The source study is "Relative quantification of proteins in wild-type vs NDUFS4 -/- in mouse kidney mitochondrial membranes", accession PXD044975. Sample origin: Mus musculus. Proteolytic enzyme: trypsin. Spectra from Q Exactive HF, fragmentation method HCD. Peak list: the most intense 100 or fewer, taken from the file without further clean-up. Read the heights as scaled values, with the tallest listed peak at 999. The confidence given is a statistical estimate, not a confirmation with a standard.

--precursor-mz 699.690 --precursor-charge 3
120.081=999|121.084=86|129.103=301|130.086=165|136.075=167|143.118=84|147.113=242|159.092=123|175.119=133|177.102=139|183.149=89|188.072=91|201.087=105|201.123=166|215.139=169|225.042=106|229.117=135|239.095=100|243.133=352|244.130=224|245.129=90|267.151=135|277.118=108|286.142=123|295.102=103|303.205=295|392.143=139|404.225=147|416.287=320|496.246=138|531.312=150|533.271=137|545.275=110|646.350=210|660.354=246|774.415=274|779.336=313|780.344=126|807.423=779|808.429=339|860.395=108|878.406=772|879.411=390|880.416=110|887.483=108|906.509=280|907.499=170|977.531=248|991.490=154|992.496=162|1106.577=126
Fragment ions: 120.081 = imm F | 121.084 = imm F isotope | 129.103 = y1-H2O | 130.086 = y1-NH3 | 147.113 = y1 | 177.102 = a2 | 201.087 = EA internal | 201.123 = DL-CO internal | 215.139 = IE-CO internal | 229.117 = DL internal | 243.133 = IE internal | 277.118 = FE internal | 286.142 = DLG internal | 303.205 = y3 | 392.143 = FED internal | 416.287 = y4 | 496.246 = b9++ | 531.312 = y5 | 533.271 = b5 | 545.275 = y10-NH3++ | 660.354 = y6 | 779.336 = b7 | 780.344 = b7 isotope | 807.423 = y7 | 808.429 = y7 isotope | 860.395 = b8-H2O | 878.406 = b8 | 879.411 = b8 isotope | 880.416 = b8 2nd isotope | 977.531 = y9 | 991.490 = b9 | 992.496 = b9 isotope | 1106.577 = y10
Candidate peptides:
1. GFEKADMVIEAVFEDLGVK [firm]
Mods: none
Formula: C95H149N21O30S
Explained intensity: 76%
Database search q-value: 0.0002
Protein: Trifunctional enzyme subunit alpha, mitochondrial (Hadha, Q8BMS1)
Precursor neutral mass: 2096.048 Da
Order not shown by the fragments: G1-A5, D6-M7, A11-V12, G17-V18